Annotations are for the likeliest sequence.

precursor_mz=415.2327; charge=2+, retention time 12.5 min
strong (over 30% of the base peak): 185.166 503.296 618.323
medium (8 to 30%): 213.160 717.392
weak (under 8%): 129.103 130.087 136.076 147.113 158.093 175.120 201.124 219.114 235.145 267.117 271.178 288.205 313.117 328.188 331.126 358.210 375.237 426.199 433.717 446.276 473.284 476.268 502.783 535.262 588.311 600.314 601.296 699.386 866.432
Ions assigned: 175.120 -> y1 +R; 473.284 -> y4 +VQA; 588.311 -> y5 +D; 158.093 -> y1-NH3
Possible sequences:
1. GALDVQAR (fairly high)
Modifications: none
Chemical formula: C34H60N12O12
Cleavages seen: 3 of 7
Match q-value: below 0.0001
From protein: NADP-dependent malic enzyme-related protein (DVU_0414, Q72F04)
Residues: 328-335
Species: Nitratidesulfovibrio vulgaris
Precursor neutral mass: 828.451 Da

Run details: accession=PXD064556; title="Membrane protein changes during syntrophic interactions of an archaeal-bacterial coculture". Species listed for the study: Nitratidesulfovibrio vulgaris str. Hildenborough and Methanococcus maripaludis S2. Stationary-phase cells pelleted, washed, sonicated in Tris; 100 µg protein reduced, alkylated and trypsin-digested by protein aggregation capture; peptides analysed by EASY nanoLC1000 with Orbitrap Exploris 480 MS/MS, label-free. Experimental condition: material: whole cells; medium: CCMA medium, anaerobic, 37 °C; time: stationary phase. The digestion used trypsin. The fragmentation method was HCD, and the measurements were made on Orbitrap Exploris 480.